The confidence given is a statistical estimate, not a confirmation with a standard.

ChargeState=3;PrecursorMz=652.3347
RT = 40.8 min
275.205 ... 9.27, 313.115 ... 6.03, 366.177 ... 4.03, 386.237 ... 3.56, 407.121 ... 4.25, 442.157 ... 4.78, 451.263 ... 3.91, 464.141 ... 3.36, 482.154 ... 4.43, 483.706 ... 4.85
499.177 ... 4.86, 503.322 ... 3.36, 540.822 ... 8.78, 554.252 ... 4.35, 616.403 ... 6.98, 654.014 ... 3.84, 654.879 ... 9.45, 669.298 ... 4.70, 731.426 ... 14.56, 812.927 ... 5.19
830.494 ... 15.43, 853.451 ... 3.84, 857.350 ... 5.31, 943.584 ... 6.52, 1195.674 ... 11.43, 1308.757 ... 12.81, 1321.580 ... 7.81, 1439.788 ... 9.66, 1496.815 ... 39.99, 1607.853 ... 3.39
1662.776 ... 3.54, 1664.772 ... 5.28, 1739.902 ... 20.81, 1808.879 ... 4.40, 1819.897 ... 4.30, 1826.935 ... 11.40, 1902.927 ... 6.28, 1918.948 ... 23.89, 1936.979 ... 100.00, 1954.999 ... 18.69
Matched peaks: 275.205 is y2+, 503.322 is y4+, 616.403 is y5+, 731.426 is y6+, 830.494 is y7+, 943.584 is y8+, 540.822 is y9++, 1195.674 is y10+, 1308.757 is y11+, 654.879 is y11++, 1439.788 is y12+, 1496.815 is y13+, 1739.902 is y15+, 1826.935 is y16+, 1808.879 is b16+, 386.237 is y3-H2O+, 1607.853 is y14-H2O+, 313.115 is b3-NH3+, 442.157 is b4-NH3+, 499.177 is b5-NH3+, 857.350 is b8-H2O+, 554.252 is b10-H2O++, 1321.580 is b12-H2O+, 1662.776 is b15-H2O+, 1954.999 is p+, 366.177 is IDH internal
Ranked matches:
1. QSNEGMIDHIVDLVEKK	secure, 99%
Modifications: none
Monoisotopic mass: 1953.9830 Da
Share of listed intensity explained: 59%
Cleavages seen: 14 of 16
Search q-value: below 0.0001
Source protein: 4-hydroxy-3-methylbut-2-en-1-yl diphosphate synthase (flavodoxin) (ispG, Q9A9W0)
Position in protein: 347-363
Protein's organism: Caulobacter vibrioides

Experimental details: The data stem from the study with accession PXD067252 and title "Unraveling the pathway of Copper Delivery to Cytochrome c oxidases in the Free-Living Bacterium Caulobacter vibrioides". Sample source (organism): Caulobacter vibrioides NA1000. Experimental condition: strain: NA1000; material: whole cells. Proteins were proteolysed with trypsin. For these measurements the instrument was timsTOF Pro.